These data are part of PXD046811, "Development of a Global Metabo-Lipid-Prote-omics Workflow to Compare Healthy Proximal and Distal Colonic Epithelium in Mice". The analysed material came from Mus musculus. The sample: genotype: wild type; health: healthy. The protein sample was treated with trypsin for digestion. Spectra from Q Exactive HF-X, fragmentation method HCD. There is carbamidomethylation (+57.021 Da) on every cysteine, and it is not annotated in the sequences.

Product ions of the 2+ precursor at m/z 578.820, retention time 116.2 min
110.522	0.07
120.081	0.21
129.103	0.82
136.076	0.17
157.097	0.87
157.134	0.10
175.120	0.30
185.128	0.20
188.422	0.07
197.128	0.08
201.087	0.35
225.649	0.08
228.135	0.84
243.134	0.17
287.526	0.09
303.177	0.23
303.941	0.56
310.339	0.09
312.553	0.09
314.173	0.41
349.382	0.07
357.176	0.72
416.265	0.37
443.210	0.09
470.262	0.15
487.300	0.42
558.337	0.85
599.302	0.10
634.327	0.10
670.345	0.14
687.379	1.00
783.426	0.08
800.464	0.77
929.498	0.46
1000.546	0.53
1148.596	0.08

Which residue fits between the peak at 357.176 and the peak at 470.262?
Peak-to-peak difference 113.086; matches leucine or isoleucine (L/I), residue mass 113.084.

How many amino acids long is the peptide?
10 residues long.

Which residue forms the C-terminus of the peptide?
Arginine [R].

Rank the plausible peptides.
[Carbamyl]-LAELEAALQR (90%)

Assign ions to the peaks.
y1 +R 175.120
y2 +Q 303.177
y3 +L 416.265
y4 +A 487.300
y5 +A 558.337
y6 +E 687.379
y7 +L 800.464
y8 +E 929.498
y9 +A 1000.546
b1 +[Carbamyl]-L 157.097
b2 +A 228.135
b3 +E 357.176
b4 +L 470.262
b5 +E 599.302
b6 +A 670.345
a1 129.103
int. AL-CO 157.134
int. AL 185.128
int. AE 201.087
int. EL 243.134
int. AEL 314.173

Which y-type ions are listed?
y1, y2, y3, y4, y5, y6, y7, y8 and y9.